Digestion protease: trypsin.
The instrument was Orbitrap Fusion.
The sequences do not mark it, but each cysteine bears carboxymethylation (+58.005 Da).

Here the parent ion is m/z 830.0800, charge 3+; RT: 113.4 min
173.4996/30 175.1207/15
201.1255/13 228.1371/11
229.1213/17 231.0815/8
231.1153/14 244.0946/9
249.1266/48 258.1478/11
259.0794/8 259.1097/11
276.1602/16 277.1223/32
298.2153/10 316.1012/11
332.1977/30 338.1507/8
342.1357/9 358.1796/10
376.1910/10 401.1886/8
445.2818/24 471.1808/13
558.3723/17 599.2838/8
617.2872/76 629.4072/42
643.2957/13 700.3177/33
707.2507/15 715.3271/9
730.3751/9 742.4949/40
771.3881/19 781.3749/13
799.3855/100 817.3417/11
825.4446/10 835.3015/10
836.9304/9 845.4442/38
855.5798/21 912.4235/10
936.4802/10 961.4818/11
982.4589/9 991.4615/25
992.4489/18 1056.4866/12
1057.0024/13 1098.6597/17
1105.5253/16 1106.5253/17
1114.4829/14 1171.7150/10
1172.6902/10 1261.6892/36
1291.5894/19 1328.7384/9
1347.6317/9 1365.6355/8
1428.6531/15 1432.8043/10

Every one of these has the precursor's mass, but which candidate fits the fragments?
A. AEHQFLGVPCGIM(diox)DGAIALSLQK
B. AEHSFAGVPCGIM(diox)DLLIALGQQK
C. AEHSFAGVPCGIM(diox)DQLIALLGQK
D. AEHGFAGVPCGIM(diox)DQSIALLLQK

Choice C, AEHSFAGVPCGIM(diox)DQLIALLGQK. The b and y ions that match come to 1 for A, 8 for B, 14 for C and 1 for D.

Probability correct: 90%
Peaks accounted for: y3 = 332.20, y4 = 445.28, y5 = 558.37, y6 = 629.41, y7 = 742.49, y8 = 855.58, y10 = 1098.66, y11 = 1261.69, y15^2 = 845.44, b3 = 338.15, b6 = 643.30, b7 = 700.32, b8 = 799.39, b11 = 1114.48, b15^2 = 817.34, y2-NH3 = 258.15, y15-NH3^2 = 836.93, b8-H2O = 781.37, a8 = 771.39, int(AGV) = 228.14, int(LIA) = 298.22, int(PCG) = 316.10, int(PCGIM(diox)D) = 707.25